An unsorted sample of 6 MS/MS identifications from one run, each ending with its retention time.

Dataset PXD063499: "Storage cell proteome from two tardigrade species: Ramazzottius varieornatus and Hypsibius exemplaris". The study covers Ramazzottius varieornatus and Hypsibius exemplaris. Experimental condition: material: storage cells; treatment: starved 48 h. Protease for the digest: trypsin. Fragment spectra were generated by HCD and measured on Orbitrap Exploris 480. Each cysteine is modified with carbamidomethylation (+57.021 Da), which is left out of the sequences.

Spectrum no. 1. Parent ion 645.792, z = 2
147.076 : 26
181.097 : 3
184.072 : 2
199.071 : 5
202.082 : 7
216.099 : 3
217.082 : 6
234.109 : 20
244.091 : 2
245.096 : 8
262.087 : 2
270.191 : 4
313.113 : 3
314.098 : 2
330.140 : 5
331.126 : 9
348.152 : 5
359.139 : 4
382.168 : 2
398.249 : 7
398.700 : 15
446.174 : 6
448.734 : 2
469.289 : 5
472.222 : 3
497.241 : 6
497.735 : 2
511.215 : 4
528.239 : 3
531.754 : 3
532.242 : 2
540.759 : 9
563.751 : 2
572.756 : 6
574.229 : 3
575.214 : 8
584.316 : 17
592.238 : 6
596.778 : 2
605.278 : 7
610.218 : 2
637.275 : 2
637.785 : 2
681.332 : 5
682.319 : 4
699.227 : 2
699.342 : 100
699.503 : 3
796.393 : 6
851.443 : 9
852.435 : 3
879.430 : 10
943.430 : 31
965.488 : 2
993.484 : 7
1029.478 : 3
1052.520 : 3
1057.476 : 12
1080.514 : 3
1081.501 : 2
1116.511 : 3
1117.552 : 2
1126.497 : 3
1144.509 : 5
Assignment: RLQADDPM(+15.99)NSQ - 99%
Fragment matches: y1 147.076 | y2 234.109 | y3 348.152 | y5 592.238 | b2 270.191 | b3 398.249 | b4 469.289 | b5 584.316 | b6 699.342 | b7 796.393 | b7++ 398.700 | b8 943.430 | b8++ 472.222 | b9 1057.476 | b10 1144.509 | b10++ 572.756 | y2-H2O 216.099 | y2-NH3 217.082 | y3-H2O 330.140 | y3-NH3 331.126 | y5-CH4SO 528.239 | y5-H2O 574.229 | y5-NH3 575.214 | b6-H2O 681.332 | b6-NH3 682.319 | b8-CH4SO 879.430 | b10-CH4SO 1080.514 | b10-H2O 1126.497 | b10-H2O++ 563.751 | a9 1029.478 | a10 1116.511 | parent-NH3++ 637.275 | internal NS-H2O 184.072 | internal NS 202.082 | internal PM(+15.99) 245.096 | internal M(+15.99)N 262.087 | internal PM(+15.99)N 359.139 | internal PM(+15.99)NS 446.174
tR = 24.7 min

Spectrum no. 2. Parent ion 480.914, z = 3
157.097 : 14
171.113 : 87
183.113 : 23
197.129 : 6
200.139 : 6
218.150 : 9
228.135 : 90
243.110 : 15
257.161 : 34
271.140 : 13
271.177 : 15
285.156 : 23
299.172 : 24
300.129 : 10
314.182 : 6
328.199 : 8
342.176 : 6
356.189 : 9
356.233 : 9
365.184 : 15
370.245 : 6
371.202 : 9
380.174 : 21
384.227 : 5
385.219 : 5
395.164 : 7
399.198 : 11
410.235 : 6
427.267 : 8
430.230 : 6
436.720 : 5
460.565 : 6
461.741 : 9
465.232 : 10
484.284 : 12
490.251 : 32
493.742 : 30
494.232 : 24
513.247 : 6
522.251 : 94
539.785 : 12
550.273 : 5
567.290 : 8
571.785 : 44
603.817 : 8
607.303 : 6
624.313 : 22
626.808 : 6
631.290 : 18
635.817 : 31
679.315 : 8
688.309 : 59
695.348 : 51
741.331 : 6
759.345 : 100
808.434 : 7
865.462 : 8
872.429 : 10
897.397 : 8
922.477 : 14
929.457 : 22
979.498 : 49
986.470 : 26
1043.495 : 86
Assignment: AVGAVGGGIAGHEM(+15.99)AK - 99%
Fragment matches: y2 218.150 | y3 365.184 | y4 494.232 | y5 631.290 | y6 688.309 | y7 759.345 | y7++ 380.174 | y8 872.429 | y8++ 436.720 | y9 929.457 | y9++ 465.232 | y10 986.470 | y10++ 493.742 | y11 1043.495 | y11++ 522.251 | y12++ 571.785 | y13++ 607.303 | y14++ 635.817 | b2 171.113 | b3 228.135 | b4 299.172 | y4-CH4SO 430.230 | y5-CH4SO 567.290 | y6-CH4SO 624.313 | y7-CH4SO 695.348 | y7-H2O 741.331 | y8-CH4SO 808.434 | y10-CH4SO 922.477 | y10-CH4SO++ 461.741 | y11-CH4SO 979.498 | y11-CH4SO++ 490.251 | y11-H2O++ 513.247 | y12-CH4SO++ 539.785 | y14-CH4SO++ 603.817 | y14-H2O++ 626.808 | a3 200.139 | a4 271.177 | internal VG 157.097 | internal VGGG 271.140 | internal GAVG 285.156
tR = 31.1 min

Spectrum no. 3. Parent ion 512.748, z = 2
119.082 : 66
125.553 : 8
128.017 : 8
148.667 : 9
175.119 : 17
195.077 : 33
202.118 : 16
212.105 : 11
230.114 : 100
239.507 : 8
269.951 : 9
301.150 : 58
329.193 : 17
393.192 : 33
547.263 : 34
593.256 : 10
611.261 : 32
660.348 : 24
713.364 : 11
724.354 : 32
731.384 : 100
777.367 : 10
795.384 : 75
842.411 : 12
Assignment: TQAIW(+31.99)AM(+15.99)R - 90%
Fragment matches: y1 175.119 | y3 393.192 | y4 611.261 | y6 795.384 | b2 230.114 | b3 301.150 | y3-CH4SO 329.193 | y4-CH4SO 547.263 | y5-CH4SO 660.348 | y6-CH4SO 731.384 | b2-H2O 212.105 | a2 202.118
tR = 33.5 min

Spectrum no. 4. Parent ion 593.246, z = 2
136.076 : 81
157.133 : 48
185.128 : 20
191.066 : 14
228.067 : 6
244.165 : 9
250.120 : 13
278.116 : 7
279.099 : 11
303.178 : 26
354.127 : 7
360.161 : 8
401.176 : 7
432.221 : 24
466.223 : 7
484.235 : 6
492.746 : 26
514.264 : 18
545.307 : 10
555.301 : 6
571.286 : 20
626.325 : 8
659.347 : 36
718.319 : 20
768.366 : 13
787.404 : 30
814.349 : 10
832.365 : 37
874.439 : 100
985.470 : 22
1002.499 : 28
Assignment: ERDIGM(+15.99)NYDG - 99%
Fragment matches: y2 191.066 | y3 354.127 | b3 401.176 | b4 514.264 | b5 571.286 | b6 718.319 | b7 832.365 | b7-CH4SO 768.366 | b7-H2O 814.349 | imm Y 136.076
tR = 34.2 min

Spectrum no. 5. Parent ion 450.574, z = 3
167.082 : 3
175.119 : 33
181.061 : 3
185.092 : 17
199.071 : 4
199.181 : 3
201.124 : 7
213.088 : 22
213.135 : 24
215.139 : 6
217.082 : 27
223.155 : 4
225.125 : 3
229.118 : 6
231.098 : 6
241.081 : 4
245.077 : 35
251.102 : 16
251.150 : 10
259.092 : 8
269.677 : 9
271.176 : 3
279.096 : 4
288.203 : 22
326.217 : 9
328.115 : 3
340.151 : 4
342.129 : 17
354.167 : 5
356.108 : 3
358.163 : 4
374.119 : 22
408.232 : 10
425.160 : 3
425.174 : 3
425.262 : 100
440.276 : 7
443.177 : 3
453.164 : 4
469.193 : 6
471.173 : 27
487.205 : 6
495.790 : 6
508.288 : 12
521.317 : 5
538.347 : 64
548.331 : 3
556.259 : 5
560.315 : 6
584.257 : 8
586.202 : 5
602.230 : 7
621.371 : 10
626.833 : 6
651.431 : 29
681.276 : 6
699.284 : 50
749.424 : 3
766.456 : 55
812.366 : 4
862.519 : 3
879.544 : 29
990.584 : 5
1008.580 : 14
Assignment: PDEELDIIHLR - 99%
Fragment matches: y1 175.119 | y2 288.203 | y3 425.262 | y3++ 213.135 | y4 538.347 | y4++ 269.677 | y5 651.431 | y5++ 326.217 | y6 766.456 | y7 879.544 | y7++ 440.276 | y8 1008.580 | y10++ 626.833 | b2 213.088 | b3 342.129 | b4 471.173 | b5 584.257 | b6 699.284 | b7 812.366 | y2-NH3 271.176 | y3-NH3 408.232 | y4-NH3 521.317 | y6-NH3 749.424 | y7-NH3 862.519 | y8-H2O++ 495.790 | y9-H2O++ 560.315 | b4-H2O 453.164 | b6-H2O 681.276 | a2 185.092 | a4 443.177 | a5 556.259 | internal LD-CO 201.124 | internal DE-CO 217.082 | internal IH-CO 223.155 | internal LD 229.118 | internal EE-CO 231.098 | internal EE-H2O 241.081 | internal DE 245.077 | internal IH 251.150 | internal EE 259.092 | internal ELD-H2O 340.151 | internal DEE-H2O 356.108 | internal ELD 358.163 | internal DEE 374.119 | internal DEEL 487.205
tR = 78.8 min

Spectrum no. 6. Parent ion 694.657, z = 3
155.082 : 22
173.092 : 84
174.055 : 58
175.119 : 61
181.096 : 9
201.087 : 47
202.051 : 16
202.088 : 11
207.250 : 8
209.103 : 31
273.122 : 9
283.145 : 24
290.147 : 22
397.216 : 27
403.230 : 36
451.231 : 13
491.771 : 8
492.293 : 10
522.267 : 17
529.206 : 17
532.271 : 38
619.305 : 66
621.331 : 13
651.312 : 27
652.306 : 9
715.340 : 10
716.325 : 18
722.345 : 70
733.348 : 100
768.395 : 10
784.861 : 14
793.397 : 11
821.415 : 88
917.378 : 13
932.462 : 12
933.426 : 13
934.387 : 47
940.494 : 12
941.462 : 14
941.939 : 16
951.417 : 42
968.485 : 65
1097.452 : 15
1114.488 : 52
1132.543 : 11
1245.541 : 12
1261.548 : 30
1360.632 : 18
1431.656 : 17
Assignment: AEELAHAVFYW(+31.99)NSEIDR - 90%
Fragment matches: y1 175.119 | y2 290.147 | y3 403.230 | y4 532.271 | y5 619.305 | y6 733.348 | y7 951.417 | y8 1114.488 | y9 1261.548 | y11 1431.656 | y11++ 716.325 | y12++ 784.861 | b2 201.087 | b6 651.312 | b7 722.345 | b8 821.415 | b9 968.485 | y2-NH3 273.122 | y6-H2O 715.340 | y7-NH3 934.387 | y8-NH3 1097.452 | a2 173.092 | a9 940.494 | internal AH 209.103 | internal ELAH 451.231 | internal FYW(+31.99) 529.206 | b2 M+1 202.088
tR = 90.3 min